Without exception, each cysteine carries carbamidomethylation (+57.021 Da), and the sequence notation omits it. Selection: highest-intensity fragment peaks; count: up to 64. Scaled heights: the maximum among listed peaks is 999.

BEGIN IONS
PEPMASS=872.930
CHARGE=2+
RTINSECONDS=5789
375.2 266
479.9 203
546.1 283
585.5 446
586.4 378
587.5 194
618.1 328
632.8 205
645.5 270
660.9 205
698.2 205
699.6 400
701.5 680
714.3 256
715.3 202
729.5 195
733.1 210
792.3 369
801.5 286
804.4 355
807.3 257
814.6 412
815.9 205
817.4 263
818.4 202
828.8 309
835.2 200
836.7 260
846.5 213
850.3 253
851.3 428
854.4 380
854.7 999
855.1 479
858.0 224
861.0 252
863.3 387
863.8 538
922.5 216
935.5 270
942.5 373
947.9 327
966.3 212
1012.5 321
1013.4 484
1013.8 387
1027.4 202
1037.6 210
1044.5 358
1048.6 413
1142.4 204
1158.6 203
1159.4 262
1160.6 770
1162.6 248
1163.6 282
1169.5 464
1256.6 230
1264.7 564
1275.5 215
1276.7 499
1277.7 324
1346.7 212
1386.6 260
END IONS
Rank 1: NGLNDAFAQINLDSPR
Confidence in the match: very strong
Mods: none
Calculated mass: 1743.8540 Da
Intensity explained: 25%
From protein: Uncharacterized protein (AB1Y20_019077, A0AB34JTG0)
Location: 120-135
Taxon: Prymnesium parvum
Measured neutral mass: 1743.845 Da
Stretches of unproven order: N1-N4, D5-A6, L12-D13, S14-R16
Identified fragments: 701.5 is y6; 814.6 is y7 +I; 942.5 is y8 +Q; 1013.4 is y9 +A; 1160.6 is y10 +F; 1346.7 is y12 +DA; 585.5 is b6; 1044.5 is b10; 1158.6 is b11 +N; 1386.6 is b13 +LD; 714.3 is b7-H2O; 1027.4 is b10-NH3; 863.8 is precursor-H2O++

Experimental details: Species sampled: Prymnesium parvum. Experimental condition: strain: 12B1; material: lyophilized cell pellet; extract: tryptic peptides (urea/SDS lysate). Peptides were generated by digestion with trypsin. Fragmentation was carried out by CID, with Orbitrap Fusion as the instrument. Fragment m/z values are accurate only to about 0.5.